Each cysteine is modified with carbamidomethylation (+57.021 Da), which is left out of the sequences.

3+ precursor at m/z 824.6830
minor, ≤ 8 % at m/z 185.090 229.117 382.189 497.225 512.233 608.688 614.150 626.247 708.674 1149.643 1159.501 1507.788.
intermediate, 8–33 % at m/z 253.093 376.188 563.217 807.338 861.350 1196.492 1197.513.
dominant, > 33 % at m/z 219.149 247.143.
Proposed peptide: FVEMLMWSDHPEYPFHDEY (0.90)
Theoretical neutral mass: 2471.0239 Da | Precursor mass error: +1.3 ppm | Backbone bonds with an ion: 6 of 18 | Protein's organism: Rattus norvegicus | Residues whose order the peaks leave open: F1-V2, M4-M6, W7-H10, P11-Y13, P14-F15, H16-Y19
Ions assigned: 563.217: y_4+; 807.338: y_6+; 1196.492: y_9+; 861.350: y_13++; 247.143: b_2+; 376.188: b_3+; 219.149: a_2+; 229.117: int VE; 253.093: int DH; 382.189: int PFH

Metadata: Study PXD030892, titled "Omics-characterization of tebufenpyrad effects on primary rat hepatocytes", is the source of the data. In terms of species, the sample is from Rattus norvegicus. Conditions of this sample: treatment: vehicle (DMSO); dose: 0 µM (1% DMSO); time: 24 h. Protease: trypsin. The measurements were made on Q Exactive.